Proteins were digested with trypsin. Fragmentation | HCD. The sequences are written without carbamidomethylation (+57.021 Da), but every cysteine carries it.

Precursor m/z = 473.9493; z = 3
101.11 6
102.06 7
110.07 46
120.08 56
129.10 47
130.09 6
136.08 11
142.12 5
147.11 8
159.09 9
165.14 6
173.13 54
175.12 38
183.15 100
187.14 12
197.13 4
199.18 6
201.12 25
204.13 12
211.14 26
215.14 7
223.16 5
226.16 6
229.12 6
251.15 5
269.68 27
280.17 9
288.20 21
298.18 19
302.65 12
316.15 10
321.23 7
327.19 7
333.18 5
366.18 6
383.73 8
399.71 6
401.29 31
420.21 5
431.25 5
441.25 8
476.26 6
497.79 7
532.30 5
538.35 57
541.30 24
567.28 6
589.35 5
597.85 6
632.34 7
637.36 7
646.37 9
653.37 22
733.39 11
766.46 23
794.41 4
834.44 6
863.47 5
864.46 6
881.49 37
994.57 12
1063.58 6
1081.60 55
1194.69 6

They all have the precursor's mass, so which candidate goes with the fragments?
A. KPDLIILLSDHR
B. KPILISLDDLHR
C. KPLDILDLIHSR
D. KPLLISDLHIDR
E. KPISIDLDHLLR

Answer: E
Matched fragment ions of the b and y series: 5 for A, 7 for B, 7 for C, 9 for D and 19 for E.

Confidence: high, 99%
Identified fragments: [(101.11, "a1"), (110.07, "imm H"), (173.13, "internal-IS-CO"), (175.12, "y1"), (183.15, "internal-PI-CO"), (201.12, "internal-IS"), (211.14, "internal-PI"), (223.16, "internal-HL-CO"), (226.16, "b2"), (229.12, "internal-ID"), (251.15, "internal-HL"), (269.68, "y4++"), (280.17, "internal-PIS-H2O"), (288.20, "y2"), (298.18, "internal-PIS"), (316.15, "internal-SID"), (321.23, "b3-H2O"), (327.19, "y5++"), (366.18, "internal-LDH"), (383.73, "y6++"), (401.29, "y3"), (431.25, "y11+++"), (441.25, "y7++"), (497.79, "y8++"), (532.30, "y9-H2O++"), (538.35, "y4"), (541.30, "y9++"), (597.85, "y10++"), (646.37, "y11++"), (653.37, "y5"), (766.46, "y6"), (863.47, "y7-H2O"), (864.46, "y7-NH3"), (881.49, "y7"), (994.57, "y8"), (1063.58, "y9-H2O"), (1081.60, "y9"), (1194.69, "y10")]